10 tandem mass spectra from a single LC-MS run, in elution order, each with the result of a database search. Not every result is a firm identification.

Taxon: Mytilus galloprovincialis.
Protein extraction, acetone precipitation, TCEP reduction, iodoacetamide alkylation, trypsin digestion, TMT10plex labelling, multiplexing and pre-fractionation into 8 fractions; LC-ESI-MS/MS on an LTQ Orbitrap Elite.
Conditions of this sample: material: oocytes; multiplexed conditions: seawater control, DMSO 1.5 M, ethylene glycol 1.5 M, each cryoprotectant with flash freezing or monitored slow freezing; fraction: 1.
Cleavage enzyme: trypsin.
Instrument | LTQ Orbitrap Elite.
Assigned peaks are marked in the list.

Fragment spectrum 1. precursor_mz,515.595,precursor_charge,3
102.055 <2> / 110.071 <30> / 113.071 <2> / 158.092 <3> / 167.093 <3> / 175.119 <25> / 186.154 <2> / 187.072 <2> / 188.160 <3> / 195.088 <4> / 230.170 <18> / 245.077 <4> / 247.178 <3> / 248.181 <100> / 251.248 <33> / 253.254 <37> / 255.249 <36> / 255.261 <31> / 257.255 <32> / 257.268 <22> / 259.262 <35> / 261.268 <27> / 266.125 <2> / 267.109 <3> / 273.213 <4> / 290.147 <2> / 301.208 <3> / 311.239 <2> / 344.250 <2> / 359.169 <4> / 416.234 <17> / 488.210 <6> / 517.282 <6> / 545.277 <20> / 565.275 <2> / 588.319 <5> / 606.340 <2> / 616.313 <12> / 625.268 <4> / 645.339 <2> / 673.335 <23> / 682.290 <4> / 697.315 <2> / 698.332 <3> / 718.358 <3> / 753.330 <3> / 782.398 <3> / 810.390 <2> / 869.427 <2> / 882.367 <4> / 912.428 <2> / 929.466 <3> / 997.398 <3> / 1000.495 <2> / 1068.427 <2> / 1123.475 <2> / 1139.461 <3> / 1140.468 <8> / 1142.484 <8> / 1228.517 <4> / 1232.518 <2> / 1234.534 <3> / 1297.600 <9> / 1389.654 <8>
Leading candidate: not identified

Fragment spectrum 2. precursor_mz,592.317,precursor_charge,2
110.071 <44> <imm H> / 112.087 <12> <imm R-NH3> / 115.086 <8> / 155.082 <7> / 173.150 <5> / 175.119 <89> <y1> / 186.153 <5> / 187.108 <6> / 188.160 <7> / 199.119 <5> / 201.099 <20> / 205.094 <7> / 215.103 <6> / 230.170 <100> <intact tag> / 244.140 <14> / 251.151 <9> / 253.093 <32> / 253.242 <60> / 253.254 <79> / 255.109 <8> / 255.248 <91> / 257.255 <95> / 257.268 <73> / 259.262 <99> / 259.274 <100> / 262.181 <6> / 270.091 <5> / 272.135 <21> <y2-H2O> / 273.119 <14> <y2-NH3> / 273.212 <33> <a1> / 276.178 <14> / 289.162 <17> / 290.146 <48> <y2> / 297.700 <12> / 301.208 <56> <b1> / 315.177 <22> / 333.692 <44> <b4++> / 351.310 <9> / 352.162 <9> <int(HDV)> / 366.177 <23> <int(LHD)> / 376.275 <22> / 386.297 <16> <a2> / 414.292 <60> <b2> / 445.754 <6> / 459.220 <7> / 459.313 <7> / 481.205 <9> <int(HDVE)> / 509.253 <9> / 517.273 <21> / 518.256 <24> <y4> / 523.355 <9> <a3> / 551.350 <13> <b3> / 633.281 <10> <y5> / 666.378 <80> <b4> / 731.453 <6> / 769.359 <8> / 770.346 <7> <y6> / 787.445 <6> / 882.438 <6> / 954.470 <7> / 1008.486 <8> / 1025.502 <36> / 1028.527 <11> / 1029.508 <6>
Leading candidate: [TMT6plex]-ALHDVEN[Deamidated]R (0.75); else [TMT6plex]-ALHDVENR picked at isotope +1 (0.20)
Deamidation and a 13C precursor both add about 1 Da.

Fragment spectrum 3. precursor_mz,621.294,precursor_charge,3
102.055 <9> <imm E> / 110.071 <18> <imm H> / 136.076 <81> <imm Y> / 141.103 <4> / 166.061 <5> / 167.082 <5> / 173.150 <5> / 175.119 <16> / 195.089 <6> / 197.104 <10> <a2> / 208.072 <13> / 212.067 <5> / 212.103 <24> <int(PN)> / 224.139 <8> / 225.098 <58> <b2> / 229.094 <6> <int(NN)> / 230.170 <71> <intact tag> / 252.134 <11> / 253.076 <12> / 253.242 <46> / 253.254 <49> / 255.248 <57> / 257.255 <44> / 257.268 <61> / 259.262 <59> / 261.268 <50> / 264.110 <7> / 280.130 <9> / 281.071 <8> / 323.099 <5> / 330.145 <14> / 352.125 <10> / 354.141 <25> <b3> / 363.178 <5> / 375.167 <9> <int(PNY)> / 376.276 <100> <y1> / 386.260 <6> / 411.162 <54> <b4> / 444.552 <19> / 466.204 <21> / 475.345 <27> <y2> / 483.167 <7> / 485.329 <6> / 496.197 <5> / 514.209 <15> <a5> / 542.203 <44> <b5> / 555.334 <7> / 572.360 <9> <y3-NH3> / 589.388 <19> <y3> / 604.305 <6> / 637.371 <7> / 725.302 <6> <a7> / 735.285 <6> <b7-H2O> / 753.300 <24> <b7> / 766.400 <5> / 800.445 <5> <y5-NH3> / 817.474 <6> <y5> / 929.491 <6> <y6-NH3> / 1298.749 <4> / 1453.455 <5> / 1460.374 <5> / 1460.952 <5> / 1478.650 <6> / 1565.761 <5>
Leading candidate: SHEGMPNYENNNVK[TMT6plex] (0.99)

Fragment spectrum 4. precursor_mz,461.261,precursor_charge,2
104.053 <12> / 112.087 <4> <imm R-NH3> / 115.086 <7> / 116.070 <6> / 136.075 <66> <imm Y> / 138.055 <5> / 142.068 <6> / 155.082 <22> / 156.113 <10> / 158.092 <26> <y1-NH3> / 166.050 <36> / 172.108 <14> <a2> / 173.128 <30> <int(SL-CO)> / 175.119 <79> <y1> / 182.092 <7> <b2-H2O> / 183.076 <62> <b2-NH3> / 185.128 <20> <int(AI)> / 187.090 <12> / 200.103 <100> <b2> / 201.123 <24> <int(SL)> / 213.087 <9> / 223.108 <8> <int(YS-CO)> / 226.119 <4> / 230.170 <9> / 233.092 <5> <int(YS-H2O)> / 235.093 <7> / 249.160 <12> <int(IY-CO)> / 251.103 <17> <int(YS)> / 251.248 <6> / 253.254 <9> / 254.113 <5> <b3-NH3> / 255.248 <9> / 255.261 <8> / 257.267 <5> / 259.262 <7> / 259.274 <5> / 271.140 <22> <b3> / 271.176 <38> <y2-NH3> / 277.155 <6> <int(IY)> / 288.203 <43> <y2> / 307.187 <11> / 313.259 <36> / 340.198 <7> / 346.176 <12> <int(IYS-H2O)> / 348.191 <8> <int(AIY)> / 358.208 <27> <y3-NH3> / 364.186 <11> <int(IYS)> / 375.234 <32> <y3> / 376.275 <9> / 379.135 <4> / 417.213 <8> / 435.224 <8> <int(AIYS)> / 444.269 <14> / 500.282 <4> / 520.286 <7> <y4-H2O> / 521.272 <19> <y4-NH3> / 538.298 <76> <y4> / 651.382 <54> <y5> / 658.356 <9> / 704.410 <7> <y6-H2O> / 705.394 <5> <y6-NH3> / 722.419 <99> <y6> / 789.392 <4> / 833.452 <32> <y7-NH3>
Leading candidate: AQAIYSLR (0.99)

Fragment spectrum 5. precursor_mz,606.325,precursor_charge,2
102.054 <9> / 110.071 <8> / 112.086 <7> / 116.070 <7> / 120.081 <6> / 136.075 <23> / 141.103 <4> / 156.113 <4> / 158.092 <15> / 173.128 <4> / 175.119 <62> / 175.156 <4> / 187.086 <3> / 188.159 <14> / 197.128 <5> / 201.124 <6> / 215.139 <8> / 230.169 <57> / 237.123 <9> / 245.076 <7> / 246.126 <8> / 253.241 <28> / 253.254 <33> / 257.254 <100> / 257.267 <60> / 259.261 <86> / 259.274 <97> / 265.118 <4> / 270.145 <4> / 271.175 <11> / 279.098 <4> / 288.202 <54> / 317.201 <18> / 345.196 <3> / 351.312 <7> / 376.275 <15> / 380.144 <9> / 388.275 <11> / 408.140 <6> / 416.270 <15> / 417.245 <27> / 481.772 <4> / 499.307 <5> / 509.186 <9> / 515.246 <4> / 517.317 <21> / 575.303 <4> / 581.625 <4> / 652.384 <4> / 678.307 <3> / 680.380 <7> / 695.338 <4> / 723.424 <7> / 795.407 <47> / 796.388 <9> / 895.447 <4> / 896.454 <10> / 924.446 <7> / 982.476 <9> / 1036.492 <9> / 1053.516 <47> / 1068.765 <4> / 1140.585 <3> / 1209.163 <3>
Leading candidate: no reliable match

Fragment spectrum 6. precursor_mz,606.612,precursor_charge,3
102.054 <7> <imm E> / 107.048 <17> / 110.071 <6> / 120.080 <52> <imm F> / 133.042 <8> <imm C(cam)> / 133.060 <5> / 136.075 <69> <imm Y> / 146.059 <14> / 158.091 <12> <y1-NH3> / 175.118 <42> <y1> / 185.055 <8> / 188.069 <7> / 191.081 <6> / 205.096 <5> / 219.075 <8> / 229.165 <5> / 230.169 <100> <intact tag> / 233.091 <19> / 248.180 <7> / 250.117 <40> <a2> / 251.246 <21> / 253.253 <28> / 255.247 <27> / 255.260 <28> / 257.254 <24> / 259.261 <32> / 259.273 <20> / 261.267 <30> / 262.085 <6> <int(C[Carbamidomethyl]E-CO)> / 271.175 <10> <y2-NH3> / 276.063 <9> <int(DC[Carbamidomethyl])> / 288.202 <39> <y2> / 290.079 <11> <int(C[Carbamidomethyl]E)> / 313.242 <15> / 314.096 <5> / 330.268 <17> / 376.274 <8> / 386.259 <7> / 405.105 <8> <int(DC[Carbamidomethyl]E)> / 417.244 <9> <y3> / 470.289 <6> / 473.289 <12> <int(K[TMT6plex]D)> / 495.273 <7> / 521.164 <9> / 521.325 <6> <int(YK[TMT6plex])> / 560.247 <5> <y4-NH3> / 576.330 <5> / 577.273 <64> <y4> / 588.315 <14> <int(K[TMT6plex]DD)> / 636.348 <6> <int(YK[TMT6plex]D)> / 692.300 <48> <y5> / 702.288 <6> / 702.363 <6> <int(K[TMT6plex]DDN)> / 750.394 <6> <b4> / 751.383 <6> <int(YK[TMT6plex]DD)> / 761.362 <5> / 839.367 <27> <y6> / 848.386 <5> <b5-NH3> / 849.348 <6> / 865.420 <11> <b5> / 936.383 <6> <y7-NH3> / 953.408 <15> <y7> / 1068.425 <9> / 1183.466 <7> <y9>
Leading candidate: NYK[TMT6plex]DDNFDC[Carbamidomethyl]ELR (0.99)

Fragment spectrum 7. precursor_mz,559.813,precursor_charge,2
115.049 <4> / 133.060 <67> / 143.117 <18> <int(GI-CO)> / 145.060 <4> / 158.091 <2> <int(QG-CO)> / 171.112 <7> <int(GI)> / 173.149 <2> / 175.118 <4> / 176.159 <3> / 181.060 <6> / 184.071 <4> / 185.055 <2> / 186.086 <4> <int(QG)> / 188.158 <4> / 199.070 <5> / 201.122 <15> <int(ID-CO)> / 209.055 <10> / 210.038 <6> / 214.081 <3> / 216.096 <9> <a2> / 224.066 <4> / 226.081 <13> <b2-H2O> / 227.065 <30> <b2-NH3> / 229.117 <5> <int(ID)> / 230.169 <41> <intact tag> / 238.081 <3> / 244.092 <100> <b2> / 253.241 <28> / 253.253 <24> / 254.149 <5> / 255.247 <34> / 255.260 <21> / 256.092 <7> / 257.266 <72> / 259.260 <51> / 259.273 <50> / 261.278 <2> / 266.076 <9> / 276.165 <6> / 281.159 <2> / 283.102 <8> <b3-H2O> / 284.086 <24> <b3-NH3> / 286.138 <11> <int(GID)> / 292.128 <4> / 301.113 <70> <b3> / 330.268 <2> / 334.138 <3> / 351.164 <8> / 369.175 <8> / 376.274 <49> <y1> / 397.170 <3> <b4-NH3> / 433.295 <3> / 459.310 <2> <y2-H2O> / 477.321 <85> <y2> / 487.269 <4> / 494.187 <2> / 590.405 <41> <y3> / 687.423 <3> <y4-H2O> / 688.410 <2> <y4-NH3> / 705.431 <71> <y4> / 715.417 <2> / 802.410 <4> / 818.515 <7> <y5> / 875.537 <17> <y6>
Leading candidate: DQGIDITK[TMT6plex] (0.99)

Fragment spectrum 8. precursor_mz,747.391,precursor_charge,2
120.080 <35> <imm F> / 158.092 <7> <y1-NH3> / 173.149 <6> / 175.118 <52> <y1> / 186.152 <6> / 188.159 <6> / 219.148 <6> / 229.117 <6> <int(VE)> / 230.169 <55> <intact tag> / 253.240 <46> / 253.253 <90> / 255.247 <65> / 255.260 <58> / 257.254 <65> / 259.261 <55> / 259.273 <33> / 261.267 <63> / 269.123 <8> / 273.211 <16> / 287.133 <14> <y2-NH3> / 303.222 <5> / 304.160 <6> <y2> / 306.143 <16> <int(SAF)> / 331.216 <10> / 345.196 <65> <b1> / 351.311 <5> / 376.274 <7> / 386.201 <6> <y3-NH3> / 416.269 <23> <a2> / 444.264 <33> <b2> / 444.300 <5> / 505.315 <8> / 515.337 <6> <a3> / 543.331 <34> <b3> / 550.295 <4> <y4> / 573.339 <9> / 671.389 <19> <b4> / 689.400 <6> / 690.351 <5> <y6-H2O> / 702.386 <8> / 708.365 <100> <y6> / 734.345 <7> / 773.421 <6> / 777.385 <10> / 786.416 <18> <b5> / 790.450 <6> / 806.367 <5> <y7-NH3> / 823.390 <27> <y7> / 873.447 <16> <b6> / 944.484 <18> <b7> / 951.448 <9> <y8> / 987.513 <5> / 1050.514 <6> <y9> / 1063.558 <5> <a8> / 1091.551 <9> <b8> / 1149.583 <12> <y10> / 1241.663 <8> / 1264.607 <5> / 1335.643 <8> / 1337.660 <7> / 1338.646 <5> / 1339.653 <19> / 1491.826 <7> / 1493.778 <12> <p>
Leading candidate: [TMT6plex]-DVVQN[Deamidated]SAFVER (0.99)

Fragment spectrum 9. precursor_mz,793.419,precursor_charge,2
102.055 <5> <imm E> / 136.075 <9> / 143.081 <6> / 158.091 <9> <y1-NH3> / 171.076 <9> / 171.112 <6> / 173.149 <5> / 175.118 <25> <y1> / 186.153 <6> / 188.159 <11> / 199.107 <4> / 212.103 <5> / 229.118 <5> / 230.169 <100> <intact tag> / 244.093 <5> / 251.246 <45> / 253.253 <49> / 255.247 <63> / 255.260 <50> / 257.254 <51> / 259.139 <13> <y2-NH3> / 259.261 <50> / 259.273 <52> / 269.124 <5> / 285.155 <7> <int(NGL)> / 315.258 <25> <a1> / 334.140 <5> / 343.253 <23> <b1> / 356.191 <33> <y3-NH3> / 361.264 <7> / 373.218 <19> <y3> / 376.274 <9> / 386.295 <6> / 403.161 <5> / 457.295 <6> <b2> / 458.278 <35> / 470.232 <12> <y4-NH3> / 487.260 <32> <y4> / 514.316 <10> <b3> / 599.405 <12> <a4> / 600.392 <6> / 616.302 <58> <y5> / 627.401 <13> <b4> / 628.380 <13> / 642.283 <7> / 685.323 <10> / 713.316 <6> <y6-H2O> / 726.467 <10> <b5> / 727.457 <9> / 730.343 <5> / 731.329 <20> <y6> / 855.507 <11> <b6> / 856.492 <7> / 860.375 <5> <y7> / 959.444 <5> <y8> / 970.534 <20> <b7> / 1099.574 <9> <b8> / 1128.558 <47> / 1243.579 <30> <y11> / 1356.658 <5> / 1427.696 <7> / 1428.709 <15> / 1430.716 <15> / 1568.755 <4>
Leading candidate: [TMT6plex]-LNGLVEN[Deamidated]ENPTR (0.95)

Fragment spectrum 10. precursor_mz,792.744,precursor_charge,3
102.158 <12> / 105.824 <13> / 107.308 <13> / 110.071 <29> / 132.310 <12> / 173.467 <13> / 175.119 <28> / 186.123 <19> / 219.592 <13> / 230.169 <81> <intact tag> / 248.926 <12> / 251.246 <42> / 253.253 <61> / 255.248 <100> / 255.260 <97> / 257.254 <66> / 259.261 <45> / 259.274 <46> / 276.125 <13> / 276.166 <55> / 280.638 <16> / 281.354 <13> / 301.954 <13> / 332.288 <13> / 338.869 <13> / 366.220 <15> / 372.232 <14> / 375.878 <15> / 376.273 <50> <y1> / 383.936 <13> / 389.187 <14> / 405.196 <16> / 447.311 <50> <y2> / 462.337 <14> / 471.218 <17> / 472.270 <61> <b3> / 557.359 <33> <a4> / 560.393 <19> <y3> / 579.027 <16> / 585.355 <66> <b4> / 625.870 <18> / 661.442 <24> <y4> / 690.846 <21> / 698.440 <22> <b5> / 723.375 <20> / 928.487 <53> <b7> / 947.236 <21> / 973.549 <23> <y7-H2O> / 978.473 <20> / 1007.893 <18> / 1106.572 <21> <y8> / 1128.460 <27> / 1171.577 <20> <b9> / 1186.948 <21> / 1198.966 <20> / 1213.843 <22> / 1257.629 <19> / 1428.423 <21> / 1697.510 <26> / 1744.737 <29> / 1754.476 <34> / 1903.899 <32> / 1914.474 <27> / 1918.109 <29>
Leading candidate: [TMT6plex]-GGQLLDDENVDQDSTLAK[TMT6plex] (0.99)